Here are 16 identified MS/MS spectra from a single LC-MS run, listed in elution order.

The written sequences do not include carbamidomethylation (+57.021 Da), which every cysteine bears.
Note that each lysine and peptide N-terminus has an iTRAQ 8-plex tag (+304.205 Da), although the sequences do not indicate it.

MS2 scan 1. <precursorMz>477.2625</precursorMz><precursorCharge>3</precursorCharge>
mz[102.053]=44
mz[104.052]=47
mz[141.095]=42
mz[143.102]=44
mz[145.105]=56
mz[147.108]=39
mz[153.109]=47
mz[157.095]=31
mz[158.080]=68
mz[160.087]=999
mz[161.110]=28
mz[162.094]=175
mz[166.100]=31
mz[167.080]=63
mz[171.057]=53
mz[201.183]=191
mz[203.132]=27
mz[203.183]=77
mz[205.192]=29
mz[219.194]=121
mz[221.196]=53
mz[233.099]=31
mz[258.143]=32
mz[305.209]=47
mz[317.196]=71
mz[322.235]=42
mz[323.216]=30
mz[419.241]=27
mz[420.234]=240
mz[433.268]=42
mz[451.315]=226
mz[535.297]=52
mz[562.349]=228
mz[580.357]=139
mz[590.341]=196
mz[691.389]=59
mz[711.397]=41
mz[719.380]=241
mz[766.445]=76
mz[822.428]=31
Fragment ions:
ion	m/z
E immonium	102.053
M immonium	104.052
whole tag	305.209
b1	420.234
y1	451.315
a3	562.349
y2	580.357
b3	590.341
a4	691.389
y3	711.397
b4	719.380
y4-H2O	822.428
Match: DGLEMEK (very strong, 99%)
Formula: C47[13C]14H104N14[15N]2O20S
Theoretical neutral mass: 1428.7744 Da
Share of listed intensity explained: 37%
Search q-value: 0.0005
Taxon: Mus musculus

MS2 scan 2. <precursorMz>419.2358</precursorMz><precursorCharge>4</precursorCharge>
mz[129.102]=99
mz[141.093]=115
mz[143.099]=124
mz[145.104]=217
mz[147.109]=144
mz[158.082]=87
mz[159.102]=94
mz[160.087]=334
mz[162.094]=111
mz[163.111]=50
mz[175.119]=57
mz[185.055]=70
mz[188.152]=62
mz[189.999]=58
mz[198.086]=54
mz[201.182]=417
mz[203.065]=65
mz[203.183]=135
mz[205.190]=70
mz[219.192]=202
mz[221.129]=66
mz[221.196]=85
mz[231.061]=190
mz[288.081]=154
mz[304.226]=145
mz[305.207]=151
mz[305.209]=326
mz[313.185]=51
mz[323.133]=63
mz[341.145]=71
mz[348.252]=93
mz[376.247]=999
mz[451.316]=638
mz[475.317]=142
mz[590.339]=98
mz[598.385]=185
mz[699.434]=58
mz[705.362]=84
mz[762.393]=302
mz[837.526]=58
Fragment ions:
ion	m/z
internal DDG	288.081
whole tag	305.209
a1	348.252
b1	376.247
y1	451.316
b2	475.317
b3	590.339
y2	598.385
y3	699.434
b4	705.362
b5	762.393
Match: AVDDGVNTFK (very strong, 99%)
Formula: C60[13C]14H120N18[15N]2O23
Theoretical neutral mass: 1672.9246 Da
Share of listed intensity explained: 47%
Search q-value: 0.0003

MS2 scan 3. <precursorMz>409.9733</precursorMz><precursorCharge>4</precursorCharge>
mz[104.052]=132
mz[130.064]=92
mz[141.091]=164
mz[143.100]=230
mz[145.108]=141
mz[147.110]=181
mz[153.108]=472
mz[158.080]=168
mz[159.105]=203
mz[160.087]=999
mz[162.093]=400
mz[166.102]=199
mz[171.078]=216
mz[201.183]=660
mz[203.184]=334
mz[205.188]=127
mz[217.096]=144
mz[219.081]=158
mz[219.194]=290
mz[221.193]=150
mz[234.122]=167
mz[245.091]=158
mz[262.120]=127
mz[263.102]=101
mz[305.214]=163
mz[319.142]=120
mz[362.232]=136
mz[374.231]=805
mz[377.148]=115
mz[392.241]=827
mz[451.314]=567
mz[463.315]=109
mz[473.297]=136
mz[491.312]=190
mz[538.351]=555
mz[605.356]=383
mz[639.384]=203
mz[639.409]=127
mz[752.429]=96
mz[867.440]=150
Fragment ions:
ion	m/z
M immonium	104.052
whole tag	305.214
internal NFD	377.148
b1	392.241
y1	451.314
a2	463.315
b2-H2O	473.297
b2	491.312
y2	538.351
b3	605.356
y3	639.409
b4	752.429
b5	867.440
Match: SVNFDMTSK (very strong, 99%)
Formula: C57[13C]14H117N17[15N]2O22S
Theoretical neutral mass: 1635.8752 Da
Share of listed intensity explained: 33%
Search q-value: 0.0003
Taxon: Mus musculus

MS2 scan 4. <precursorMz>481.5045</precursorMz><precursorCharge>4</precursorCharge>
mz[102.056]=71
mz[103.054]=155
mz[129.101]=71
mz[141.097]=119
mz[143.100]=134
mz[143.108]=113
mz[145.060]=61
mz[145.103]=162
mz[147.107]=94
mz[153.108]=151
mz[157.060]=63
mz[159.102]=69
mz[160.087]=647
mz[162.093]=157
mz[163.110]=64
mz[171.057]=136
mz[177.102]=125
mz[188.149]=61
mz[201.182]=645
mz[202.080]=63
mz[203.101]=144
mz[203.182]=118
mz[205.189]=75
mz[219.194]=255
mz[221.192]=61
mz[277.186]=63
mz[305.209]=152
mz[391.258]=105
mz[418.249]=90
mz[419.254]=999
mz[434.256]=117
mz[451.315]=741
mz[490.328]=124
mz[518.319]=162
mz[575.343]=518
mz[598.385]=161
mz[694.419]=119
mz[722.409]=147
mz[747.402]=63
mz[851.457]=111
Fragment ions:
ion	m/z
internal SG	145.060
internal SGG	202.080
whole tag	305.209
a1	391.258
b1	419.254
y1	451.315
a2	490.328
b2	518.319
b3	575.343
y2	598.385
a4	694.419
b4	722.409
b5	851.457
Match: NVGFESDSGGAFK (very strong, 99%)
Formula: C71[13C]14H131N21[15N]2O27
Theoretical neutral mass: 1921.9995 Da
Share of listed intensity explained: 46%
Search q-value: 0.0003
Taxon: Mus musculus

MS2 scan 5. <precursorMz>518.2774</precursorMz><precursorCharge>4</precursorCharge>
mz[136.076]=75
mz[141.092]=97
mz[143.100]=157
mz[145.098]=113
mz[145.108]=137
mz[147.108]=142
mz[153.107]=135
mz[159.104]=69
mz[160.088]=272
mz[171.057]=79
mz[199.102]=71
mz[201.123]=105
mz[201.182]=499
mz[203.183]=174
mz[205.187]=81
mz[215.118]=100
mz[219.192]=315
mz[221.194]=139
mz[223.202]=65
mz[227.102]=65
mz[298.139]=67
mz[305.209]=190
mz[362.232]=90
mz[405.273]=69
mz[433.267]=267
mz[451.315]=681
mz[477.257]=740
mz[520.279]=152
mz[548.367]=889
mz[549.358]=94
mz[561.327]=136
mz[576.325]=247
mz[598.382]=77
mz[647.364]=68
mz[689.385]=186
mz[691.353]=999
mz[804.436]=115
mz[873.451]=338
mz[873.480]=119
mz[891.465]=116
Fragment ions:
ion	m/z
whole tag	305.209
a1	405.273
b1	433.267
y1	451.315
b2	561.327
y2	598.382
b3	689.385
Match: QQQPPPETFDFK (strong, 90%)
Formula: C81[13C]14H144N22[15N]2O27
Theoretical neutral mass: 2069.1043 Da
Share of listed intensity explained: 19%
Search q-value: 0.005
Taxon: Mus musculus

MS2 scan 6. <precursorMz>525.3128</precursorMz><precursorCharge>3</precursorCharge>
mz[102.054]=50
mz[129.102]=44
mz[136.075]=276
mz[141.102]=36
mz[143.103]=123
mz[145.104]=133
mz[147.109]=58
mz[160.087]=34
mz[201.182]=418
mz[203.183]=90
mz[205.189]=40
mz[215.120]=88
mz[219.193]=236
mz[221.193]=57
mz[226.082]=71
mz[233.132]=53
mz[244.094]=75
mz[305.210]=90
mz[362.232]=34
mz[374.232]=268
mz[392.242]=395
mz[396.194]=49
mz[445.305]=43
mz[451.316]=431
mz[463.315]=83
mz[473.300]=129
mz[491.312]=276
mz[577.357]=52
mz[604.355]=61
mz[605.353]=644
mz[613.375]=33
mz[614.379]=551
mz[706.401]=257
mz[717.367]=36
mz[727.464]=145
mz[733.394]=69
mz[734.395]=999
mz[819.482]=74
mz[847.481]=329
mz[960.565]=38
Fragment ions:
ion	m/z
E immonium	102.054
Y immonium	136.075
internal NE-H2O	226.082
internal NE	244.094
whole tag	305.210
b1	392.242
y1	451.316
a2	463.315
b2-H2O	473.300
b2	491.312
a3	577.357
b3	605.353
y2	614.379
a4	706.401
b4-NH3	717.367
y3	727.464
b4	734.395
a5	819.482
b5	847.481
b6	960.565
Match: SVNELIYK (very strong, 99%)
Formula: C58[13C]14H120N16[15N]2O20
Theoretical neutral mass: 1572.9337 Da
Share of listed intensity explained: 72%
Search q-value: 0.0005
Taxon: Mus musculus

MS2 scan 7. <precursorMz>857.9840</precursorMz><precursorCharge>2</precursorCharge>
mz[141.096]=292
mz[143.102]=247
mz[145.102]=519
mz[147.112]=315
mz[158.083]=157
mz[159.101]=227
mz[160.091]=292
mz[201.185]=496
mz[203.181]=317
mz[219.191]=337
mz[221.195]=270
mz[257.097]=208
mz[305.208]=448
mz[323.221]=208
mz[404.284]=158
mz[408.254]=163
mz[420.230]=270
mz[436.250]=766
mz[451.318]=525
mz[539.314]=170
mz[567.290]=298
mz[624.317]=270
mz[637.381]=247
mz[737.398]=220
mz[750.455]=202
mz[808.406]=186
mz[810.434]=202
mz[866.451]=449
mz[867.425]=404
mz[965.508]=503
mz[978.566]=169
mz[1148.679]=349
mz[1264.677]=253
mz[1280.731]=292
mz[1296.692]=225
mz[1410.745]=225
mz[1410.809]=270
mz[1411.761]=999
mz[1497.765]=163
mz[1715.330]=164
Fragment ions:
ion	m/z
a1	408.254
b1	436.250
y1	451.318
b2	567.290
b3	624.317
y3	637.381
b4	737.398
y4	750.455
b5	866.451
b6	965.508
y6	978.566
y8	1148.679
b9	1264.677
Match: MMGLEVLGEK (very strong, 99%)
Formula: C61[13C]14H131N17[15N]2O21S2
Theoretical neutral mass: 1713.9619 Da
Share of listed intensity explained: 35%
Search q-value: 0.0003
Taxon: Mus musculus

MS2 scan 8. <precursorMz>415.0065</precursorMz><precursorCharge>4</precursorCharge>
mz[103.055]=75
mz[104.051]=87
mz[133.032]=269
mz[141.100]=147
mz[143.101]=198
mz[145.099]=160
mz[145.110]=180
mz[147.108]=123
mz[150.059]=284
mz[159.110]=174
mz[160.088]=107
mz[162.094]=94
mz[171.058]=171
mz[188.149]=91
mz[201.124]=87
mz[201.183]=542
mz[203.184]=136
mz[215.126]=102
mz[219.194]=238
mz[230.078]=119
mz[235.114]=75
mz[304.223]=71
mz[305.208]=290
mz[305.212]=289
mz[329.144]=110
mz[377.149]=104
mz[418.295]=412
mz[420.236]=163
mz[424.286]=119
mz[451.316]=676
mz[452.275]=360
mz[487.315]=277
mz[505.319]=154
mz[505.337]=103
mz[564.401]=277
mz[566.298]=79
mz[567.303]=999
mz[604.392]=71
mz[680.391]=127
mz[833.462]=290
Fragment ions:
ion	m/z
whole tag	305.212
internal VND	329.144
b1	418.295
y1	451.316
b2-H2O	487.315
y2	564.401
b3	604.392
b5	833.462
Match: ISVNDFIIK (very strong, 99%)
Formula: C63[13C]14H129N17[15N]2O20
Theoretical neutral mass: 1656.0072 Da
Share of listed intensity explained: 28%
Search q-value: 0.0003
Taxon: Mus musculus

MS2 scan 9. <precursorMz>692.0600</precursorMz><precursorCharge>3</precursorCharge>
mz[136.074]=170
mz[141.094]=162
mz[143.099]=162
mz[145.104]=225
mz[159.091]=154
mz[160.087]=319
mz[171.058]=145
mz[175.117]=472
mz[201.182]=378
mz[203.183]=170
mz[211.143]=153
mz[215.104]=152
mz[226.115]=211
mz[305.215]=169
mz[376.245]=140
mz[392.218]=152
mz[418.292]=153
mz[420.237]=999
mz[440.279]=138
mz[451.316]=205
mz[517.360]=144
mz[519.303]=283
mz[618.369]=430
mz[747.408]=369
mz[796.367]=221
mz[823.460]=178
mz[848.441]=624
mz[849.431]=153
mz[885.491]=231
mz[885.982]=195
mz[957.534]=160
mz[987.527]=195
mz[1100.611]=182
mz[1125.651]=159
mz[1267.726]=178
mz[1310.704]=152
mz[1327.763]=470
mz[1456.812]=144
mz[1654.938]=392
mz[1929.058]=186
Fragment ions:
ion	m/z
Y immonium	136.074
W immonium	159.091
y1	175.117
internal PL	211.143
internal PQ	226.115
b1	420.237
b2	519.303
b3	618.369
b4	747.408
y6	848.441
b6	957.534
y7-NH3	987.527
y8-NH3	1100.611
y10-NH3	1310.704
y10	1327.763
y11	1456.812
y13	1654.938
Match: DVVEPLLRPQWYVR (strong, 90%)
Formula: C90[13C]7H152N25[15N]O24
Theoretical neutral mass: 2073.1678 Da
Share of listed intensity explained: 56%
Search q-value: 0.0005
Taxon: Mus musculus

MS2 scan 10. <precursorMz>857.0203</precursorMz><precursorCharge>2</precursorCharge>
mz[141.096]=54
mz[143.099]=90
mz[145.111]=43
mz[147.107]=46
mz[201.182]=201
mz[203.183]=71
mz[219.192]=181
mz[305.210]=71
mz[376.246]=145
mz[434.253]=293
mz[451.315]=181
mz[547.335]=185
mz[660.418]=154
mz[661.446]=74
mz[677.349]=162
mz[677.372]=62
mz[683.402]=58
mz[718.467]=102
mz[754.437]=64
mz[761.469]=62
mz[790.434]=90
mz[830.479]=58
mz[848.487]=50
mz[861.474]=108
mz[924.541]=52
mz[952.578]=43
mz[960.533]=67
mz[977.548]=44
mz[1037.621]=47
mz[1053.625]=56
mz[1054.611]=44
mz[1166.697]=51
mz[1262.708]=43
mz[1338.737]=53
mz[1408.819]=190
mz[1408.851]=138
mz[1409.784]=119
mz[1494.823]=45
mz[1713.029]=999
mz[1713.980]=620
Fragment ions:
ion	m/z
whole tag	305.210
b1	434.253
y1	451.315
b2	547.335
b3	660.418
y3	661.446
y4	718.467
b4	761.469
b5-H2O	830.479
b5	848.487
y6	952.578
b6-H2O	977.548
y7	1053.625
y8	1166.697
b9	1262.708
precursor	1713.029
Match: ELLTSFGPLK (very strong, 99%)
Formula: C66[13C]14H133N17[15N]2O21
Theoretical neutral mass: 1712.0334 Da
Share of listed intensity explained: 47%
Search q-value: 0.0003
Taxon: Mus musculus
Likely interfering peptide: AWDIAVATMK/2 at m/z 857.49, with b3 677.349, y3 683.402, y4 754.437, b4 790.434, b5 861.474, y6 924.541, b6 960.533, y7 1037.621, y9 1338.737

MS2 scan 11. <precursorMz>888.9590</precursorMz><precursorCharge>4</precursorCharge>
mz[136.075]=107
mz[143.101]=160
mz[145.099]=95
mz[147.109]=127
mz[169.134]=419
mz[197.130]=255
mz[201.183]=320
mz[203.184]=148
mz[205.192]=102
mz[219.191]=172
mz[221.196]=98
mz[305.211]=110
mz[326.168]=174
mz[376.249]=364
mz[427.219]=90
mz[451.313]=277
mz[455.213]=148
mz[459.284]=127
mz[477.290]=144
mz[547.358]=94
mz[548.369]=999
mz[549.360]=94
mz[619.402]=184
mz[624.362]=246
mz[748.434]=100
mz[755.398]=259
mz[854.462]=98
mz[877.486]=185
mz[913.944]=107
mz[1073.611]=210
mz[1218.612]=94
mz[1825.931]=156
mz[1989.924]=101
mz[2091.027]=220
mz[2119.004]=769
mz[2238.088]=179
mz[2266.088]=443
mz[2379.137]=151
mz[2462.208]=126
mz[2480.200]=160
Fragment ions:
ion	m/z
Y immonium	136.075
whole tag	305.211
internal PVE	326.168
b1	376.249
internal TPVE	427.219
y1	451.313
internal PVEE	455.213
b2-H2O	459.284
b2	477.290
y2	548.369
y3	619.402
b3	624.362
y4	748.434
b4	755.398
b5	854.462
y5	877.486
b14++	913.944
y7	1073.611
b9	1218.612
b15	1989.924
b16	2119.004
b17	2266.088
b18	2379.137
b19-H2O	2462.208
b19	2480.200
Match: ATFMVGSYGPRPEEYEFLTPVEEAPK (very strong, 99%)
Formula: C149[13C]14H246N36[15N]2O48S
Theoretical neutral mass: 3551.8108 Da
Share of listed intensity explained: 69%
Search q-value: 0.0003
Taxon: Mus musculus

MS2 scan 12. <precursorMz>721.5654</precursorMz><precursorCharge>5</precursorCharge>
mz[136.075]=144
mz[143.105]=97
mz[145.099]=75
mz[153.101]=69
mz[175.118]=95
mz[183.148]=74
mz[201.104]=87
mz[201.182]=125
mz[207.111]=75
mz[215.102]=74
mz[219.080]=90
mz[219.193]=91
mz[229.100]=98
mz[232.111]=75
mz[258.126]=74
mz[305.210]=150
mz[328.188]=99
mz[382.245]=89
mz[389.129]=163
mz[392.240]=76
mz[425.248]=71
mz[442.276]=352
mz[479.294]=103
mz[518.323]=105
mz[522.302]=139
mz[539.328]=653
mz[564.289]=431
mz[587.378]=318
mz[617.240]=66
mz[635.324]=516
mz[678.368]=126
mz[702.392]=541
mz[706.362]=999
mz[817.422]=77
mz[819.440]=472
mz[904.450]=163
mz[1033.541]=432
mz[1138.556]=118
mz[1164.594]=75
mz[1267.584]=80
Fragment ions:
ion	m/z
Y immonium	136.075
y1	175.118
internal PM-CO	201.104
internal VD	215.102
internal PM	229.100
whole tag	305.210
internal IVD	328.188
internal PMC	389.129
b1	392.240
y4-NH3	425.248
y4	442.276
y5-NH3	522.302
y5	539.328
b3	564.289
internal PGK	587.378
internal PMCVE	617.240
b4	635.324
a5	678.368
y6	702.392
b5	706.362
y7	817.422
b6	819.440
y8	904.450
b8	1033.541
y10	1138.556
b9	1164.594
y11	1267.584
Match: SGDAAIVDMVPGKPMCVESFSDYPPLGR (very strong, 99%)
Formula: C144[13C]14H251N39[15N]2O48S3
Theoretical neutral mass: 3602.8033 Da
Share of listed intensity explained: 85%
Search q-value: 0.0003
Taxon: Mus musculus

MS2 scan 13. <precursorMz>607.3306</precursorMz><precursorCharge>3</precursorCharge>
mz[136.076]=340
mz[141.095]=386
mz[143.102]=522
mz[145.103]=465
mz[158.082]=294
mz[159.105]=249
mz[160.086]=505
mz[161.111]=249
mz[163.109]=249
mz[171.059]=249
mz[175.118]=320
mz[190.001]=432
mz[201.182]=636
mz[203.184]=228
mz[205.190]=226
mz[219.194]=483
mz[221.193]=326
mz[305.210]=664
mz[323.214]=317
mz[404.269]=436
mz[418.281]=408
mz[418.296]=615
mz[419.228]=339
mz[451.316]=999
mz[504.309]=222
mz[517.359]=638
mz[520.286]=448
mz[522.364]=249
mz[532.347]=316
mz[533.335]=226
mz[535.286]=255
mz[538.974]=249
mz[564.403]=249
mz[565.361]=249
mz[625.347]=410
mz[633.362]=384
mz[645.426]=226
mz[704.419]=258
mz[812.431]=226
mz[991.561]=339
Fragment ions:
ion	m/z
y1	451.316
y2	522.364
b2	532.347
b3	645.426
Match: VQIFEMMDAK (strong, 90%)
Formula: C67[13C]14H134N18[15N]2O22S2
Theoretical neutral mass: 1818.9833 Da
Share of listed intensity explained: 12%
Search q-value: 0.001
Taxon: Mus musculus

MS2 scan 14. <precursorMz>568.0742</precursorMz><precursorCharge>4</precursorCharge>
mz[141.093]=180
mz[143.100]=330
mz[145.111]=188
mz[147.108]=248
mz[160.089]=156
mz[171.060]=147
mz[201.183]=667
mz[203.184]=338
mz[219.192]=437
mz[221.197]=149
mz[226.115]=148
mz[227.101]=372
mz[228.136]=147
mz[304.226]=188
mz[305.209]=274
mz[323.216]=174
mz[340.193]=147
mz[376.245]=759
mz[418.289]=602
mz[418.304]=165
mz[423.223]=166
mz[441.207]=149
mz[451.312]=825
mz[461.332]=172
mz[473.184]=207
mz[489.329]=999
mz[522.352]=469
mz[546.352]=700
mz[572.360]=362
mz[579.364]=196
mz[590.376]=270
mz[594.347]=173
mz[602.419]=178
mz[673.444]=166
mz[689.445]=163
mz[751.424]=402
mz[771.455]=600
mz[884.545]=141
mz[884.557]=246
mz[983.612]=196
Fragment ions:
ion	m/z
internal PQ	226.115
whole tag	305.209
b1	418.289
y1	451.312
a2	461.332
b2	489.329
y2	522.352
b3	546.352
y3	579.364
y5	751.424
b5	771.455
b6	884.545
b7	983.612
Match: LAGPQLVQM(ox)FIGDGAK (very strong, 99%)
Formula: C88[13C]14H169N25[15N]2O28S
Theoretical neutral mass: 2268.2761 Da
Share of listed intensity explained: 45%
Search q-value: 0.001
Taxon: Mus musculus

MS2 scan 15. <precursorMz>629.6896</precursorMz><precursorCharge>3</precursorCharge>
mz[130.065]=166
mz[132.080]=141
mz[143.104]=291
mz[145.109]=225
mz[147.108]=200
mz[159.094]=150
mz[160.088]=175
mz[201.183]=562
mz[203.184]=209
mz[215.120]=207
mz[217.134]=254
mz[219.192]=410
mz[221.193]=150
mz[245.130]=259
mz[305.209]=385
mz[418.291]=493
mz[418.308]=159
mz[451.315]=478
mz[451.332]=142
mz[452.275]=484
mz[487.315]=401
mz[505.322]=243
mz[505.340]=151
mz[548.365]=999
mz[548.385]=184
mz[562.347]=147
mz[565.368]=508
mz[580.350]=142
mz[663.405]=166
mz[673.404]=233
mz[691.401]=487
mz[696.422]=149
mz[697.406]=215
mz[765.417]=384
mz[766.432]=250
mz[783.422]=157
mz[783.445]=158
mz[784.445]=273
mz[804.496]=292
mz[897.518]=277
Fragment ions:
ion	m/z
W immonium	159.094
whole tag	305.209
b1	418.291
y1	451.315
b2-H2O	487.315
b2	505.322
y2-H2O	562.347
y2	580.350
a3	663.405
b3-H2O	673.404
b3	691.401
b4	804.496
Match: ISWIPFMQEK (very strong, 99%)
Formula: C75[13C]14H139N19[15N]2O21S
Theoretical neutral mass: 1886.0586 Da
Share of listed intensity explained: 32%
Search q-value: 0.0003
Taxon: Mus musculus

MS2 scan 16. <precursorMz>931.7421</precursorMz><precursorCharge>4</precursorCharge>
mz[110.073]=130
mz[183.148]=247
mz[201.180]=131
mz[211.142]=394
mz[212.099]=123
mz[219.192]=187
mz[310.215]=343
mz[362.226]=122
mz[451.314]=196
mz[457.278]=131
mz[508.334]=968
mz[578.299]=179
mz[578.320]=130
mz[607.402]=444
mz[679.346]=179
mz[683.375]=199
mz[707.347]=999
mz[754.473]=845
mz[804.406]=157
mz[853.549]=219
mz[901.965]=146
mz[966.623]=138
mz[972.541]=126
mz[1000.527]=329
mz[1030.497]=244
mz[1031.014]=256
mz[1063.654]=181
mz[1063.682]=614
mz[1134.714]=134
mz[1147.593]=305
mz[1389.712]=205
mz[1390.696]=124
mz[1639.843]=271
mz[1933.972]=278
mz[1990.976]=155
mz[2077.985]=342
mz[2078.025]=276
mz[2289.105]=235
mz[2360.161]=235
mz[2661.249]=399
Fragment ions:
ion	m/z
H immonium	110.073
internal PL-CO	183.148
internal PL	211.142
y1	451.314
internal PVFL	457.278
y2	508.334
b3	578.299
y3	607.402
internal PPVFLE	683.375
b4	707.347
y4	754.473
b5	804.406
y5	853.549
b13++	901.965
y6	966.623
b7	1000.527
b16-H2O++	1030.497
y7	1063.682
y8	1134.714
b8	1147.593
b10	1389.712
b12	1639.843
b14	1933.972
b15	1990.976
b16	2078.025
b18	2289.105
b19	2360.161
b22	2661.249
Match: GSEEPPVFLEIHYMGSPNATEAPLVFVGK (very strong, 99%)
Formula: C157[13C]14H263N39[15N]2O49S
Theoretical neutral mass: 3722.9479 Da
Share of listed intensity explained: 80%
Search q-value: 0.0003
Taxon: Mus musculus

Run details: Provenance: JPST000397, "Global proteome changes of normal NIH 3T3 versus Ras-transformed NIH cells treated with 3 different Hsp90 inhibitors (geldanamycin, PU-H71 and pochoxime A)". Taxon: Mus musculus. Proteolysis: trypsin. Spectra from TripleTOF 5600.